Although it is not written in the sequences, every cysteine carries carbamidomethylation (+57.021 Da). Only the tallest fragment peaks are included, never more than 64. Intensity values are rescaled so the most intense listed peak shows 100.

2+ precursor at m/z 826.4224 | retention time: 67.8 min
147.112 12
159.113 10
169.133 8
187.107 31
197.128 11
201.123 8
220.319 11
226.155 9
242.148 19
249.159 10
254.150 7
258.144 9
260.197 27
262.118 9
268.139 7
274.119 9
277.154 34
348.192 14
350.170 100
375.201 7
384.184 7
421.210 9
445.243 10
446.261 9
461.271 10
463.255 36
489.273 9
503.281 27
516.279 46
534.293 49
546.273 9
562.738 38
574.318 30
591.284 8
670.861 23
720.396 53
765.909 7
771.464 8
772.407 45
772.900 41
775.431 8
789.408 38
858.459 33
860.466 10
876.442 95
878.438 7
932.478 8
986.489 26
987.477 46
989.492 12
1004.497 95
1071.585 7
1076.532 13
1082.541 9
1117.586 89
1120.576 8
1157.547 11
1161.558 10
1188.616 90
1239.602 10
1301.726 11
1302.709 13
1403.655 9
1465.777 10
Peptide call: SVYLAIQSSQAGGELK picked at isotope +1, 0.90
Calculated monoisotopic mass: 1649.8625 Da
Explained intensity: 64%
Cleavages seen: 12 of 15
Organism: Homo sapiens
Measured neutral mass: 1650.830 Da (M+1 peak)
Peaks accounted for:
  147.112 y1
  159.113 a2
  187.107 b2
  242.148 internal IQ
  249.159 internal YL-CO
  260.197 y2
  277.154 internal YL
  348.192 internal YLA
  350.170 b3
  445.243 b4-H2O
  446.261 y4
  463.255 b4
  503.281 y5
  516.279 b5-H2O
  534.293 b5
  574.318 y6
  775.431 b7
  789.408 y8
  876.442 y9
  932.478 b9-NH3
  986.489 y10-H2O
  987.477 y10-NH3
  1004.497 y10
  1117.586 y11
  1188.616 y12

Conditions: Sample species: Homo sapiens. Recorded for this sample: strain: NB4; material: cells; medium: RPMI-1640; method: label-free nanoLC-MS/MS, Q Exactive, Top10 HCD. Which fragmentation method? HCD.